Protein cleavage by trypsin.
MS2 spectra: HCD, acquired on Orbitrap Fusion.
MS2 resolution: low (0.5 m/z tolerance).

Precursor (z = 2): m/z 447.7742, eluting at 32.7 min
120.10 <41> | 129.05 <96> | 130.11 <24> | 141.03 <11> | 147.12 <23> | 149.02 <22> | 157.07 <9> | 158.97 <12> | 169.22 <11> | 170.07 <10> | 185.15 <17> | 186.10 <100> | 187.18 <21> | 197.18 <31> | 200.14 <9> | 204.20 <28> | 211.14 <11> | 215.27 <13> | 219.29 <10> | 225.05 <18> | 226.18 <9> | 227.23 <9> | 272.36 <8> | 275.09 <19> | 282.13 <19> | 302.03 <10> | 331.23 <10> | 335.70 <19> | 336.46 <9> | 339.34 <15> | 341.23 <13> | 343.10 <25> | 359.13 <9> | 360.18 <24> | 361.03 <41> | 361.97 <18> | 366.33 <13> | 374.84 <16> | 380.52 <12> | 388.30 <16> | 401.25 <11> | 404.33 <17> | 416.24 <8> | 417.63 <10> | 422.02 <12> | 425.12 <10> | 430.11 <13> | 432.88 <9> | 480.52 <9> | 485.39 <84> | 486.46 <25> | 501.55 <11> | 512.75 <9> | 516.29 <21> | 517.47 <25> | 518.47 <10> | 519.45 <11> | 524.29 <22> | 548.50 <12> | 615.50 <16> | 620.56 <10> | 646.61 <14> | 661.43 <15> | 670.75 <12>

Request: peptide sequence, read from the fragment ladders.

The 2+ precursor at m/z 447.7742 corresponds to a neutral mass of 893.534 Da.

y series, read from the C-terminus, starting from water plus a proton (19.018):
y1 147.12: +128.10 = K/Q
y2 204.20: +57.08 = G
y3 275.09: +70.89 = A
y4 388.30: +113.21 = L/I
y5 485.39: +97.09 = P
Remainder from the last y ion to MH+: 409.15 = a gap, not read here

Here is the b series, read from the N-terminus and starting from a proton (1.007):
b2 225.05: +224.04 = a gap that could be H + S
b3 282.13: +57.08 = G

Given the precursor mass, the b ion at 282.13 and the y ion at 485.39 break bonds that are 128.03 apart: K/Q

Partial sequence: [gap 224.04]G(K/Q)PLAG(K/Q). Leu and Ile weigh the same, so both are written L.

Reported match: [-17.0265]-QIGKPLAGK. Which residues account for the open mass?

224.04 Da is [-17.0265]-QI, whose residues add up to 224.116.
Peptide mass: 893.533 Da (calculated).

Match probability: 99%
Fragment ions: 186.10: y2-H2O, 129.05: y1-H2O, 485.39: y5, 197.18: a2, 204.20: y2, 486.46: y5 isotope, 147.12: y1, 275.09: y3, 282.13: b3, 225.05: b2, 388.30: y4